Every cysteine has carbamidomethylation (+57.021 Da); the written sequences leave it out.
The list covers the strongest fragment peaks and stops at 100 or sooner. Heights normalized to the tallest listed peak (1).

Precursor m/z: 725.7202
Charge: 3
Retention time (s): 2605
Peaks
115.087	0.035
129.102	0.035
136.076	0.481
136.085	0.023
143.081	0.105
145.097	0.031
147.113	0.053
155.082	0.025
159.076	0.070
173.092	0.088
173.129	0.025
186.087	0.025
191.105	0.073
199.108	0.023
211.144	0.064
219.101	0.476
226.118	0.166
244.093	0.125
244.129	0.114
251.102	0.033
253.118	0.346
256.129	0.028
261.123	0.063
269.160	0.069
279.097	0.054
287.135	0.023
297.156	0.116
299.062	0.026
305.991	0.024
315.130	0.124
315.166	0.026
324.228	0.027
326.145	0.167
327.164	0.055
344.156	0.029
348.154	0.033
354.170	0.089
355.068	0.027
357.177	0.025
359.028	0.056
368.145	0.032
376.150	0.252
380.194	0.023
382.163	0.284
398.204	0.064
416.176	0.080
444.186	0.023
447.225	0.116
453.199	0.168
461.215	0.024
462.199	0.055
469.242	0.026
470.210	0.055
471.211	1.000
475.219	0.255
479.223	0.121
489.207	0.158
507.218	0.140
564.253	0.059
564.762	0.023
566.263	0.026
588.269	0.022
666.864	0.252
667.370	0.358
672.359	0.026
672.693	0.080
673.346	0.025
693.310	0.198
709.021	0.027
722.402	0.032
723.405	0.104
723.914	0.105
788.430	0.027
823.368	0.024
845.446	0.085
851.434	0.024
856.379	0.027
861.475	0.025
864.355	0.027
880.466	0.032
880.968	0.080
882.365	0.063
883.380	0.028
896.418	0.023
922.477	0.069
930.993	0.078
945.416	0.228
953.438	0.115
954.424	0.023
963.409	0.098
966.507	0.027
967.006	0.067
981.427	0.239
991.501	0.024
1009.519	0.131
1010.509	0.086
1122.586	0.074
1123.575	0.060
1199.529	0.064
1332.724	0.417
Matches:
1) AATATAN(+0.98)QIPIISAEHLTSHK: 0.60
2) AATATANQ(+0.98)IPIISAEHLTSHK: 0.40
Protein: Muscleblind-like protein 1 (MBNL1, Q9NR56) | Protein positions: 363-383 | Protein's organism: Homo sapiens | Neutral mass: 2174.139 Da
Peak annotations (best match):
| m/z | ion |
|---|---|
| 147.113 | y1 |
| 722.402 | y6 |
| 851.434 | y7 |
| 922.477 | y8 |
| 1009.519 | y9 |
| 1122.586 | y10 |
| 1332.724 | y12 |
| 666.864 | y12(2+) |
| 723.405 | y13(2+) |
| 880.466 | y16(2+) |
| 930.993 | y17(2+) |
| 966.507 | y18(2+) |
| 143.081 | b2 |
| 244.129 | b3 |
| 315.166 | b4 |
| 129.102 | y1-H2O |
| 991.501 | y9-H2O |
| 226.118 | b3-H2O |
| 297.156 | b4-H2O |
| 398.204 | b5-H2O |
| 469.242 | b6-H2O |
| 115.087 | a2 |
| 667.370 | y12(2+) isotope |

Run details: The sample is from Homo sapiens. Note that fragmentation was by HCD.